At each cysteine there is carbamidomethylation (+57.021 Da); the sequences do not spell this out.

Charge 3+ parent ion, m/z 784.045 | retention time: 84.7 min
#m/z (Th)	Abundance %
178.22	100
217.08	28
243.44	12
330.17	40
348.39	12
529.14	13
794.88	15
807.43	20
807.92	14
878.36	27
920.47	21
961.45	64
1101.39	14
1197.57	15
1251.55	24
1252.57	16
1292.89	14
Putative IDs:
1. TDLVPAFQNLMK(gg)DCEAEVR, 90%
Chemical formula: C99H160N28O34S2 | Calculated monoisotopic mass: 2349.1093 Da | Bond coverage: 5 of 18 | Protein match: Serine/threonine-protein phosphatase 2A 65 kDa regulatory subunit A alpha isoform (PPP2R1A, P30153) | Species: Homo sapiens | Observed mass: 2349.113 Da
Peak assignments:
b2	217.08
b3	330.17
y7	878.36
y15^2+	961.45
y9	1251.55

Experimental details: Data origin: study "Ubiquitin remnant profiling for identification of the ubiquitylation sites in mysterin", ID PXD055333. Species sampled: Homo sapiens. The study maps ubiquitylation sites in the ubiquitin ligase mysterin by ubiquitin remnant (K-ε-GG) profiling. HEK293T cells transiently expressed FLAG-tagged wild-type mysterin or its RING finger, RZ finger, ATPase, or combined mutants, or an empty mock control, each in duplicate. The sample: strain: HEK293T; material: cells; genotype: mysterin RING finger and ATPase mutant (H4014N/K2426A/K2775A) overexpression; extract: K-ε-GG ubiquitin remnant peptide enrichment. Cleaved with trypsin. Fragment spectra were generated by HCD and measured on Orbitrap Fusion Lumos.